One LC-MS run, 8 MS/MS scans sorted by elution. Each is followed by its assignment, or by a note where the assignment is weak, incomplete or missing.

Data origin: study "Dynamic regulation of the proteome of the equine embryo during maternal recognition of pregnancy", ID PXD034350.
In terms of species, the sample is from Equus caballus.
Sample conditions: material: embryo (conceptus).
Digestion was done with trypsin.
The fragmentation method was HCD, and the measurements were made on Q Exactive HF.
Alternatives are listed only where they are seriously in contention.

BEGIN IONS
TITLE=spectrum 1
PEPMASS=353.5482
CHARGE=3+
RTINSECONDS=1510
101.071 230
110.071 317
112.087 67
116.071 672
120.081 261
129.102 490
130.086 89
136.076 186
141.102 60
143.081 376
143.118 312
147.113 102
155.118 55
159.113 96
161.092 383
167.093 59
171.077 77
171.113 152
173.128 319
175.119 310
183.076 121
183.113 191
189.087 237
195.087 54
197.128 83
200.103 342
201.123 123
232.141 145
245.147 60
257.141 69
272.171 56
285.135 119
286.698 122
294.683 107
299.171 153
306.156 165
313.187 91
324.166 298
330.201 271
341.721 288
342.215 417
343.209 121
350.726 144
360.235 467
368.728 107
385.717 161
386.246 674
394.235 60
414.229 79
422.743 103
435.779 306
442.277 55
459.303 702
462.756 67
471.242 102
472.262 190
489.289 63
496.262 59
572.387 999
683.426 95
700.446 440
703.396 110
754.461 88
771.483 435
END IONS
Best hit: STVAQLVK(cam)R
Match confidence: 75%
Lower-ranked matches: another sequence or form (25%)
What each peak is: 175.119 is y(1) | 360.235 is y(2) | 459.303 is y(3) | 572.387 is y(4) | 286.698 is y(4)++ | 700.446 is y(5) | 350.726 is y(5)++ | 771.483 is y(6) | 386.246 is y(6)++ | 435.779 is y(7)++ | 189.087 is b(2) | 343.209 is y(2)-NH3 | 442.277 is y(3)-NH3 | 683.426 is y(5)-NH3 | 342.215 is y(5)-NH3++ | 754.461 is y(6)-NH3 | 171.077 is b(2)-H2O | 161.092 is a(2) | 143.118 is int. VA-CO | 171.113 is int. VA | 173.128 is int. TV-CO | 183.113 is int. TV-H2O | 200.103 is int. AQ | 201.123 is int. TV | 299.171 is int. VAQ | 313.187 is int. AQL | 101.071 is Q immonium | 112.087 is R-NH3 immonium

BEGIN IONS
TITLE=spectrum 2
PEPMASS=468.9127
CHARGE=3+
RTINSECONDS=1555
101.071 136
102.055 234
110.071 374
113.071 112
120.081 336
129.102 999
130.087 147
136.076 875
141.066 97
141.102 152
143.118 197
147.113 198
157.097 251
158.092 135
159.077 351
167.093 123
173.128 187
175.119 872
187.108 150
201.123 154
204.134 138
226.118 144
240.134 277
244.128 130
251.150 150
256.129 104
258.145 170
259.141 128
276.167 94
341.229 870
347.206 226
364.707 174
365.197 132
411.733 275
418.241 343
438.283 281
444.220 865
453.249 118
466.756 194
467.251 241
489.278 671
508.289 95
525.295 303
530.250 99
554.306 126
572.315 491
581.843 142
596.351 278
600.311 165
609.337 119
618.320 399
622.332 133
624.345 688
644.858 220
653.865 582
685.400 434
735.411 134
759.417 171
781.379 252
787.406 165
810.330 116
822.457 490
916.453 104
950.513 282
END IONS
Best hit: RLAPE(cam)YEAAATR
Match confidence: 90%
What each peak is: 175.119 is y(1) | 276.167 is y(2) | 347.206 is y(3) | 418.241 is y(4) | 489.278 is y(5) | 618.320 is y(6) | 781.379 is y(7) | 341.229 is b(3) | 438.283 is b(4) | 624.345 is b(5) | 787.406 is b(6) | 916.453 is b(7) | 158.092 is y(1)-NH3 | 259.141 is y(2)-NH3 | 600.311 is y(6)-H2O | 596.351 is a(5) | 759.417 is a(6) | 226.118 is int. AAT-H2O | 244.128 is int. AAT | 102.055 is E immonium | 136.076 is Y immonium

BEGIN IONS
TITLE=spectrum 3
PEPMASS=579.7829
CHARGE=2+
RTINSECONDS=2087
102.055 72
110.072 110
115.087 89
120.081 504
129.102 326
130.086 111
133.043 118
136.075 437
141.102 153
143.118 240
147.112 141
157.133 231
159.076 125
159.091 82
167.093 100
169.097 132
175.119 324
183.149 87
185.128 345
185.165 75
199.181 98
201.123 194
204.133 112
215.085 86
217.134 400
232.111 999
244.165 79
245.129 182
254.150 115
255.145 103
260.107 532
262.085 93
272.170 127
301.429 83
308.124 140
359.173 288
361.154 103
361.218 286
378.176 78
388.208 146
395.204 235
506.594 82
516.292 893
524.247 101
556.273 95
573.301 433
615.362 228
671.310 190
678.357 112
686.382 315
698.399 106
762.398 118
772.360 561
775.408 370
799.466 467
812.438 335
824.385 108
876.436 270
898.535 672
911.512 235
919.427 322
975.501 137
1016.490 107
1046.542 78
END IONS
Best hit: no confident match

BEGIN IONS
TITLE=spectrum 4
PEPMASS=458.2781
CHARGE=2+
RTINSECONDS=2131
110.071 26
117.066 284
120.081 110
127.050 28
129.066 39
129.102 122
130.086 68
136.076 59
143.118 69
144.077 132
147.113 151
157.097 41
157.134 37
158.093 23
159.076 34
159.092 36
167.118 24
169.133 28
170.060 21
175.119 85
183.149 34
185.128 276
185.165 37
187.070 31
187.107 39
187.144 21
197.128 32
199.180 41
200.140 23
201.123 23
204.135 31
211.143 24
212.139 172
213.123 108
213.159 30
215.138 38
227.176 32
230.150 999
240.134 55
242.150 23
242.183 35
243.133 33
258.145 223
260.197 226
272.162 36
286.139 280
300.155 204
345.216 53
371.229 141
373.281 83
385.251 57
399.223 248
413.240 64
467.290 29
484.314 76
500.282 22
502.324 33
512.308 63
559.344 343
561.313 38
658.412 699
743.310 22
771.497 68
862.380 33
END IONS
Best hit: (cam)-SLVGEIIK
Match confidence: 85%
Lower-ranked matches: another sequence or form (15%)
What each peak is: 147.113 is y(1) | 260.197 is y(2) | 373.281 is y(3) | 502.324 is y(4) | 559.344 is y(5) | 658.412 is y(6) | 771.497 is y(7) | 258.145 is b(2) | 129.102 is y(1)-H2O | 130.086 is y(1)-NH3 | 484.314 is y(4)-H2O | 240.134 is b(2)-H2O | 117.066 is a(1) | 230.150 is a(2) | 157.097 is int. VG | 159.076 is int. GE-CO | 185.165 is int. LV-CO | 187.070 is int. GE | 199.180 is int. II-CO | 213.159 is int. LV | 215.138 is int. EI-CO | 227.176 is int. II | 243.133 is int. EI | 286.139 is int. VGE | 300.155 is int. GEI | 399.223 is int. LVGE | 413.240 is int. GEII

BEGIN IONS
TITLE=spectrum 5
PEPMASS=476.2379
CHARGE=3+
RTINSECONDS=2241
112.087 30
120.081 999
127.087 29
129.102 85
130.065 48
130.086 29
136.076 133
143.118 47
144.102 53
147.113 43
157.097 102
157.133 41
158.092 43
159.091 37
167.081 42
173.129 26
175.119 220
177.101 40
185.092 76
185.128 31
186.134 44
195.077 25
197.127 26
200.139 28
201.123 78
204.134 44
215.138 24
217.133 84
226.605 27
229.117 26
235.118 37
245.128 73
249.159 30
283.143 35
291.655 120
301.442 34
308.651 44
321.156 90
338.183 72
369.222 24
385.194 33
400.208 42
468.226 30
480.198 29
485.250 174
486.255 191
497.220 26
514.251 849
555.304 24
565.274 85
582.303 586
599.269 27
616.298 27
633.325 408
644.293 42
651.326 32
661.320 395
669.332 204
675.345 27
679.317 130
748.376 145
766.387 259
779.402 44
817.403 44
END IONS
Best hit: (cam)-RWNFPSPFYR
Match confidence: 75%
Lower-ranked matches: another sequence or form (25%)
What each peak is: 175.119 is y(1) | 338.183 is y(2) | 485.250 is y(3) | 582.303 is y(4) | 291.655 is y(4)++ | 669.332 is y(5) | 766.387 is y(6) | 400.208 is b(2) | 514.251 is b(3) | 661.320 is b(4) | 158.092 is y(1)-NH3 | 321.156 is y(2)-NH3 | 468.226 is y(3)-NH3 | 565.274 is y(4)-NH3 | 283.143 is y(4)-NH3++ | 651.326 is y(5)-H2O | 748.376 is y(6)-H2O | 497.220 is b(3)-NH3 | 644.293 is b(4)-NH3 | 186.134 is a(1) | 486.255 is a(3) | 633.325 is a(4) | 157.097 is int. PS-CO | 167.081 is int. PS-H2O | 185.092 is int. PS | 217.133 is int. FP-CO | 245.128 is int. FP | 112.087 is R-NH3 immonium | 120.081 is F immonium | 136.076 is Y immonium | 159.091 is W immonium

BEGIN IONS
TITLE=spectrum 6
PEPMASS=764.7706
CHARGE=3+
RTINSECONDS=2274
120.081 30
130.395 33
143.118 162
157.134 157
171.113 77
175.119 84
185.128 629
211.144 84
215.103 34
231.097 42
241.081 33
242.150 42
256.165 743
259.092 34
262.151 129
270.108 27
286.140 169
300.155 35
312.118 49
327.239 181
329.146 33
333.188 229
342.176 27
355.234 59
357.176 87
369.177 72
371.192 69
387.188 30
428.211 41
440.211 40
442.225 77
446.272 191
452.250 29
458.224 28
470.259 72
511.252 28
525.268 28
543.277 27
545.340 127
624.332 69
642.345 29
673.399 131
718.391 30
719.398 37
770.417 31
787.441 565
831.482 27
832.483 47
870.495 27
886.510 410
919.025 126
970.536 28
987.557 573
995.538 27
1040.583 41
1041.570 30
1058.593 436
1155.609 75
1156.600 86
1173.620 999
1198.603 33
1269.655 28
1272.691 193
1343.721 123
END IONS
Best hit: GLGNLPPLRPPQNPVLPVAGER isolated at M+1
Match confidence: 45%
Lower-ranked matches: VARERGTVLLLWSSAGPRPAR (5%); another sequence or form (50%)
What each peak is for the first candidate: 175.119 is y(1) | 870.495 is y(16)++ | 919.025 is y(17)++ | 171.113 is b(2) | 342.176 is b(4) | 832.483 is b(16)++ | 143.118 is a(2)

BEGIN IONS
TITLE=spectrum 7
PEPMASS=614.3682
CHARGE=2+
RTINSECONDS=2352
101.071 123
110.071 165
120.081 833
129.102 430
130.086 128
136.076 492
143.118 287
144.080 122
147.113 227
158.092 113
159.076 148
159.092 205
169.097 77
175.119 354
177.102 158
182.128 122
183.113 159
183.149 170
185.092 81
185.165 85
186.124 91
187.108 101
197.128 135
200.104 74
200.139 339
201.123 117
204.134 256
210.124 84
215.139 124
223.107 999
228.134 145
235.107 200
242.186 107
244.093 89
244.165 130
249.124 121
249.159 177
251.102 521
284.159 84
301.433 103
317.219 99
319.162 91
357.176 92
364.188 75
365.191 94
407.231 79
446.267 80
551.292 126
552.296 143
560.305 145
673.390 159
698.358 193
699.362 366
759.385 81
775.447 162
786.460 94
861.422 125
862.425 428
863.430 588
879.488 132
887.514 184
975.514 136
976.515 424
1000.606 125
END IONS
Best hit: QVITLLNE(cam)LK
Match confidence: 30%
Lower-ranked matches: another sequence or form (70%)
What each peak is: 147.113 is y(1) | 446.267 is y(3) | 560.305 is y(4) | 673.390 is y(5) | 887.514 is y(7) | 1000.606 is y(8) | 228.134 is b(2) | 129.102 is y(1)-H2O | 130.086 is y(1)-NH3 | 242.186 is y(2)-H2O | 210.124 is b(2)-H2O | 101.071 is a(1) | 200.139 is a(2)

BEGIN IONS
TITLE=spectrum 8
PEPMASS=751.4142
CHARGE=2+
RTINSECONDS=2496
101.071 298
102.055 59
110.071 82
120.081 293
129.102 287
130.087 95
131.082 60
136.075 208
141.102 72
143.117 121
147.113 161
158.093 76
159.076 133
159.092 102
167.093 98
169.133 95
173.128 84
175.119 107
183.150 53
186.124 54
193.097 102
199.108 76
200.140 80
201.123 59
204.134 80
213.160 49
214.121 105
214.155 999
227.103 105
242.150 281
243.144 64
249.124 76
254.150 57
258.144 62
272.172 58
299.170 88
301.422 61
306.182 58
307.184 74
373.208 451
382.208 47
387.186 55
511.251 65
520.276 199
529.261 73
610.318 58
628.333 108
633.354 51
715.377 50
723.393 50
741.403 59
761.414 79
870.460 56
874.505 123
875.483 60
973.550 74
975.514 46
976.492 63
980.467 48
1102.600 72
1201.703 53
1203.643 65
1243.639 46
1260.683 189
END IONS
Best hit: (cam)-ALGTEVIQLFPEK
Match confidence: 65%
Lower-ranked matches: another sequence or form (35%)
What each peak is: 147.113 is y(1) | 373.208 is y(3) | 520.276 is y(4) | 633.354 is y(5) | 761.414 is y(6) | 874.505 is y(7) | 1102.600 is y(9) | 1203.643 is y(10) | 1260.683 is y(11) | 242.150 is b(2) | 299.170 is b(3) | 529.261 is b(5) | 628.333 is b(6) | 741.403 is b(7) | 129.102 is y(1)-H2O | 130.087 is y(1)-NH3 | 258.144 is y(2)-H2O | 1243.639 is y(11)-NH3 | 382.208 is b(4)-H2O | 511.251 is b(5)-H2O | 610.318 is b(6)-H2O | 723.393 is b(7)-H2O | 101.071 is a(1) | 214.155 is a(2) | 131.082 is int. GT-CO | 159.076 is int. GT | 199.108 is int. PE-CO | 213.160 is int. VI | 227.103 is int. PE | 387.186 is int. GTEV | 102.055 is E immonium | 120.081 is F immonium